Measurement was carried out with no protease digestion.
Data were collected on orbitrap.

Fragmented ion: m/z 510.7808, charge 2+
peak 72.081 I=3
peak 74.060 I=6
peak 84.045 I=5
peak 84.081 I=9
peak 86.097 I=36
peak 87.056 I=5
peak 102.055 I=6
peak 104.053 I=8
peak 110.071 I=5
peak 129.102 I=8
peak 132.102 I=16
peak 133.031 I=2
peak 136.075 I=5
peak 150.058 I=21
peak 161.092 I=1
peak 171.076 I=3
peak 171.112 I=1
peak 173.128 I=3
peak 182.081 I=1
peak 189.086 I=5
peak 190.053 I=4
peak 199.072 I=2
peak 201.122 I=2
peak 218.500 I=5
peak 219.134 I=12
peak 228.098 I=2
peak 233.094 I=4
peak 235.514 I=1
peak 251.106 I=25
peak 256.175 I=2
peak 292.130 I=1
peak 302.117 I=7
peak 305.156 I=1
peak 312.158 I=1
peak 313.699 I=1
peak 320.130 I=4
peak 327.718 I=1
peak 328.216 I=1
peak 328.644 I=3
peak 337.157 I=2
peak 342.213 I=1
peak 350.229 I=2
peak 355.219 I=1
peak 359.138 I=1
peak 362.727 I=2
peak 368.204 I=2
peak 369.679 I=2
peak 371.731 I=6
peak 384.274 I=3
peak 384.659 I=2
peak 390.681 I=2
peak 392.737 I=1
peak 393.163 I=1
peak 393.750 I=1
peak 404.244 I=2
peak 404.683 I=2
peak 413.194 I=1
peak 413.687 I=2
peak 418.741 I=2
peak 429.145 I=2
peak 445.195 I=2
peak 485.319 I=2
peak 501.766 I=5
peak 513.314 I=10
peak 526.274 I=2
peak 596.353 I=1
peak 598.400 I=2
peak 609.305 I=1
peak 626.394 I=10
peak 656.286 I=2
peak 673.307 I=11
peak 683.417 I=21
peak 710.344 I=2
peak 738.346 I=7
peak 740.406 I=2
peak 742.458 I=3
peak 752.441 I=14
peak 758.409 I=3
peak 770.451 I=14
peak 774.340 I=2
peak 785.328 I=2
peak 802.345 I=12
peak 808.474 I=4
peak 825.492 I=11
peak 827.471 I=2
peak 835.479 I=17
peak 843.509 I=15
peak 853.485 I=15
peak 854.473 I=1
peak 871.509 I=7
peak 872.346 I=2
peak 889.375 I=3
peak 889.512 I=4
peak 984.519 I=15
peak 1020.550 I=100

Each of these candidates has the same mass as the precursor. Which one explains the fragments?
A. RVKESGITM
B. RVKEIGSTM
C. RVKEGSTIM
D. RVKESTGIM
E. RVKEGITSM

(B)

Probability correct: 99%
Peak assignments: 72.081 [immonium V], 74.060 [immonium T], 84.045 [immonium E-H2O], 84.081 [immonium K-NH3], 86.097 [immonium L/I], 102.055 [immonium E], 104.053 [immonium M], 150.058 [y1], 233.094 [y2-H2O], 251.106 [y2], 256.175 [b2], 313.699 [b5++], 320.130 [y3-H2O], 342.213 [b6++], 384.274 [b3], 485.319 [a4], 501.766 [precursor-H2O++], 513.314 [b4], 598.400 [a5], 626.394 [b5], 683.417 [b6], 742.458 [a7], 752.441 [b7-H2O], 770.451 [b7], 843.509 [a8], 853.485 [b8-H2O], 854.473 [b8-NH3], 871.509 [b8], 1020.550 [precursor]